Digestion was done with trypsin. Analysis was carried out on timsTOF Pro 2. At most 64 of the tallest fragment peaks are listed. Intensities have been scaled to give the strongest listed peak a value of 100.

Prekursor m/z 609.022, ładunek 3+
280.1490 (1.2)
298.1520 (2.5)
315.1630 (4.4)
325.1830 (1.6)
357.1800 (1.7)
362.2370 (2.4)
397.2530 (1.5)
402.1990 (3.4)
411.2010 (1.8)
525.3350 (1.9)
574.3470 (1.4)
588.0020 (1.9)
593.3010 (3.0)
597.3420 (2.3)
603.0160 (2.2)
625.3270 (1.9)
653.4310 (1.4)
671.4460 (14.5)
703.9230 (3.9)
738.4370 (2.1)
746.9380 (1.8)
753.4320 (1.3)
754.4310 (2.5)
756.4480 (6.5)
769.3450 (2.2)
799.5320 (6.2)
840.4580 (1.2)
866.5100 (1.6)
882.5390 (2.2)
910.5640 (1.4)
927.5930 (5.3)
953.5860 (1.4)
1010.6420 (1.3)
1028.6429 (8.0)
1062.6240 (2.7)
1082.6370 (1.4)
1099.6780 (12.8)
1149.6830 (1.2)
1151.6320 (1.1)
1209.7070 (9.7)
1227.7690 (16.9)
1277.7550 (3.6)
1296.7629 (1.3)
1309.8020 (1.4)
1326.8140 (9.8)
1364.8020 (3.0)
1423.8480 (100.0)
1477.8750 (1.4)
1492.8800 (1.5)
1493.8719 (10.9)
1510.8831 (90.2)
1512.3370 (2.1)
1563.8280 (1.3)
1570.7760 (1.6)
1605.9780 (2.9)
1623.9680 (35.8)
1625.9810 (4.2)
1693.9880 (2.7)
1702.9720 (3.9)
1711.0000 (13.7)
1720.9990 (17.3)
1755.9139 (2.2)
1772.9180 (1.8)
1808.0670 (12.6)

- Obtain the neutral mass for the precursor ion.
  It is 1824.044 Da, since (m/z − 1.00728) × 3 gives that value.

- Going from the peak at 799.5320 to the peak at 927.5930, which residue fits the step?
  A gap of 128.0610 fits glutamine (Q), residue mass 128.0586.

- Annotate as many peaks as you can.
  362.2370: y3, 671.4460: y6, 799.5320: y7, 927.5930: y8, 1028.6429: y9, 1099.6780: y10, 1326.8140: y12, 1423.8480: y13, 1510.8831: y14, 1623.9680: y15, 1711.0000: y16, 315.1630: b3, 402.1990: b4, 653.4310: y6-H2O, 910.5640: y8-NH3, 1010.6420: y9-H2O, 1082.6370: y10-NH3, 1209.7070: y11-H2O, 1309.8020: y12-NH3, 703.9230: y13-NH3++, 1492.8800: y14-H2O, 1493.8719: y14-NH3, 746.9380: y14-H2O++, 1605.9780: y15-H2O, 1693.9880: y16-NH3, 603.0160: precursor-H2O+++, 325.1830: int PVQ, 525.3350: int PLVSK, 625.3270: int PVQATQ

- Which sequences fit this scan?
  NSLSPVQATQKPLVSKK
ID confidence: 99%
Other possibilities: none

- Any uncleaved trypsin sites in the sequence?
  Missed after K16; count 1.

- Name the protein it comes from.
  Ladinin-1 (LAD1, O00515), residues 120 to 136.

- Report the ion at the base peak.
  The ion y13 accounts for m/z 1423.8480: the last 13 residues (PVQATQKPLVSKK), charge 1+.

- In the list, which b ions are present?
  b3 and b4.